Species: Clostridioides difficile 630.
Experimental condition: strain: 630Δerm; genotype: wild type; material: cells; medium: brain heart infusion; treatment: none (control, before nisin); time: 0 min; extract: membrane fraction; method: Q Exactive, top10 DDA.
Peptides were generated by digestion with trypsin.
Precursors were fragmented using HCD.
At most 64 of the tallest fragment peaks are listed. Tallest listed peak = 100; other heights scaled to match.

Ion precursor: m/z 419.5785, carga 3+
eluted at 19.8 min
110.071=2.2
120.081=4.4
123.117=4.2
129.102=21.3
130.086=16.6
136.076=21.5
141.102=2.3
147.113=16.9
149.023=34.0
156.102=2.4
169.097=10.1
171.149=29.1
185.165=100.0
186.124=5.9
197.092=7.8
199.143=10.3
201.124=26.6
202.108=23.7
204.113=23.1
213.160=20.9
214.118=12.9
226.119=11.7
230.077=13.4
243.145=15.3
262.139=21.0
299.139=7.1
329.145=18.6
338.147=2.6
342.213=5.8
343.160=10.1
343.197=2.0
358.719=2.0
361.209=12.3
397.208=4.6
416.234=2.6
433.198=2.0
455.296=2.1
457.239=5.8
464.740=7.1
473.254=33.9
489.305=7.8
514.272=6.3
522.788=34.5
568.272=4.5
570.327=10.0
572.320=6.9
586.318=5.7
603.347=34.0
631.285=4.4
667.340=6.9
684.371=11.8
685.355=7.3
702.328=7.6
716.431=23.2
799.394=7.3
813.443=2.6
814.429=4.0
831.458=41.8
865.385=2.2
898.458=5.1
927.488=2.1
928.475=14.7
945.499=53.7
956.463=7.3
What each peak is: 147.113 y1 +K; 262.139 y2 +D; 361.209 y3 +V; 489.305 y4 +K; 603.347 y5 +N; 716.431 y6 +I; 358.719 y6++; 831.458 y7 +D; 416.234 y7++; 945.499 y8 +N; 473.254 y8++; 522.788 y9++ +V; 572.320 y10++ +V; 213.160 b2 +LV; 129.102 y1-H2O; 130.086 y1-NH3; 343.197 y3-H2O; 586.318 y5-NH3; 813.443 y7-H2O; 814.429 y7-NH3; 927.488 y8-H2O; 928.475 y8-NH3; 464.740 y8-NH3++; 514.272 y9-NH3++; 185.165 a2; 171.149 internal-VV-CO; 186.124 internal-VN-CO; 199.143 internal-VV; 214.118 internal-VN; 230.077 internal-ND; 243.145 internal-NK; 329.145 internal-VND; 342.213 internal-NKV; 343.160 internal-NDI; 455.296 internal-INKV; 457.239 internal-NKVD
Match: LVVNDINKVDK - near certain, 99%
Modifications: none
Matched intensity: 70%
Bonds covered: 10 of 10
Protein match: PTS system, glucose-specific IIBC component (ptsG-BC, Q183A0)
Residues: 453-463
Precursor neutral mass: 1255.714 Da
Residues the ladder does not order: none